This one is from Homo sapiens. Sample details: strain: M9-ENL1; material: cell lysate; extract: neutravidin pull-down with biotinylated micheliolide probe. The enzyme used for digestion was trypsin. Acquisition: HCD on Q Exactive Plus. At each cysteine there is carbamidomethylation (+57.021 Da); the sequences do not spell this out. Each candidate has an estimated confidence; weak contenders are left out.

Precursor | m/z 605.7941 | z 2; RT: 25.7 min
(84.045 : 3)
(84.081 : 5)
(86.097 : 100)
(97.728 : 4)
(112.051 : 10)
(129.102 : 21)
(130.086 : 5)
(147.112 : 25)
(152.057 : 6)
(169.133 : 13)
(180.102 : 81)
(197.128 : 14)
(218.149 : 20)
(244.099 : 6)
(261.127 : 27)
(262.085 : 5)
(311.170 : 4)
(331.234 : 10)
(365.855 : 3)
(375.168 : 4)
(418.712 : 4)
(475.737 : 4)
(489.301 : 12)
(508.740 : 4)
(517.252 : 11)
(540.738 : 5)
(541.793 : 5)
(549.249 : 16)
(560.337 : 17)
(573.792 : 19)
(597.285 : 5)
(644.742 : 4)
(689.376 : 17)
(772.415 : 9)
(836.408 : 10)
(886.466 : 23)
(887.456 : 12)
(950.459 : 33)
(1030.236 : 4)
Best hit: IM(ox)NM(ox)EAGTLAK [secure, 99%]
Modifications: oxidation on M2 and oxidation on M4
Chemical formula: C49H87N13O18S2
Explained intensity: 74%
Neutral mass: 1209.574 Da
Peak annotations: E-H2O immonium (84.045); K-NH3 immonium (84.081); L/I immonium (86.097); y1-H2O (129.102); y1-NH3 (130.086); y1 (147.112); b2-CH4SO (197.128); y2 (218.149); b2 (261.127); int(M(ox)N) (262.085); b3-CH4SO (311.170); y3 (331.234); b3 (375.168); y8^2+ (418.712); y9^2+ (475.737); y5 (489.301); y10-CH4SO^2+ (517.252); y10-NH3^2+ (540.738); y10^2+ (549.249); y6 (560.337); prec-CH4SO^2+ (573.792); prec-NH3^2+ (597.285); y7 (689.376); y8-CH4SO (772.415); y8 (836.408); y9-CH4SO (886.466); y9 (950.459)